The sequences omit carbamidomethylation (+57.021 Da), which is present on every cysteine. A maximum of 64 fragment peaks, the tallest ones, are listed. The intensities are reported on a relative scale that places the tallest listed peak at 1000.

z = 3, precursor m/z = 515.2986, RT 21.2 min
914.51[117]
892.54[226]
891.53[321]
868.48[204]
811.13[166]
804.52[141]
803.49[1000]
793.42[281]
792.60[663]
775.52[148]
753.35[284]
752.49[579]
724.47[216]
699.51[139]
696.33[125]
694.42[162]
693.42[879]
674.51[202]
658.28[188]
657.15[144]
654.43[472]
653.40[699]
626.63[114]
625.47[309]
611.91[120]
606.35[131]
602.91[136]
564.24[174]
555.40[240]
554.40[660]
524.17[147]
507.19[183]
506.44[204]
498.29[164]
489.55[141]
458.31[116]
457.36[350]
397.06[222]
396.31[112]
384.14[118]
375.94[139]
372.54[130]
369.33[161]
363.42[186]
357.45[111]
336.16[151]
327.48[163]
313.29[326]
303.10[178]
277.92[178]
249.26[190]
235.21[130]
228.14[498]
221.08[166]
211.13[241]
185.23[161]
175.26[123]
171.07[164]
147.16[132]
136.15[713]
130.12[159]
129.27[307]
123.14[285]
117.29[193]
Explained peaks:
- y1, 147.16
- b3 2+, 185.23
- a2, 228.14
- b4 2+, 249.26
- b5 2+, 277.92
- b6 2+, 327.48
- b3, 369.33
- y7 2+, 397.06
- b5, 554.40
- b5 M+1, 555.40
- y5, 606.35
- a6, 625.47
- b6, 653.40
- y6, 693.42
- b13 2+, 699.51
- b7, 752.49
- b7 M+1, 753.35
- y7, 792.60
- y7 M+1, 793.42
- y8, 891.53
- y8 M+1, 892.54
Candidate: RVLQGVVVSDKTDK
Assignment confidence: 0.99
Modifications: none
Theoretical neutral mass: 1542.8730 Da
Protein match: Small ribosomal subunit protein uS17 (rpsQ, A9W4R0)
Residues: 4-17
Taxon: Methylorubrum extorquens
Measured neutral mass: 1542.874 Da
Residues whose order the peaks leave open: R1-L3, D10-D13

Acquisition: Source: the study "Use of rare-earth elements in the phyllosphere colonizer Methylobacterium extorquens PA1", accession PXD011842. Sample organism: Methylorubrum extorquens PA1. The protease used was trypsin. Tandem mass spectra were obtained on Orbitrap Fusion by means of HCD fragmentation. Low-resolution MS/MS; allow 0.5 m/z on fragment masses.